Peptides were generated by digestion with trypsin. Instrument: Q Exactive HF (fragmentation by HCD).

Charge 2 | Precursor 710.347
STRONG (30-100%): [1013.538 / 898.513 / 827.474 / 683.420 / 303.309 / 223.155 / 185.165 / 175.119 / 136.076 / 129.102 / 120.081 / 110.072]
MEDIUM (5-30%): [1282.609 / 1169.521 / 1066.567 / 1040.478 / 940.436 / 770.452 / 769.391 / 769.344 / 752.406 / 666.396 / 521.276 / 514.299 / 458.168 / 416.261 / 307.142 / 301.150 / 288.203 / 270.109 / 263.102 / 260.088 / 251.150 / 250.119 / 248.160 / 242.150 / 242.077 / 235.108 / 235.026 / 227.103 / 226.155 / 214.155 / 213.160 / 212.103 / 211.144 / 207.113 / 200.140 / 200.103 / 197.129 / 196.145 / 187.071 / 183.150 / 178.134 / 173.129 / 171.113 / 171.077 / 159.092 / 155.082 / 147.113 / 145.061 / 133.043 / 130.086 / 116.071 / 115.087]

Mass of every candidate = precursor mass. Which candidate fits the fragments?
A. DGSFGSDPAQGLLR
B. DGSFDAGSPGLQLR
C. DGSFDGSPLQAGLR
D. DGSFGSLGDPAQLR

Option B, DGSFDAGSPGLQLR.

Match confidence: 99%
Marked peaks: 120.081 is immonium F; 145.061 is a2; 175.119 is y1; 242.077 is b3-18; 260.088 is b3; 288.203 is y2; 416.261 is y3; 666.396 is y6-17; 683.420 is y6; 770.452 is y7; 827.474 is y8; 898.513 is y9; 1013.538 is y10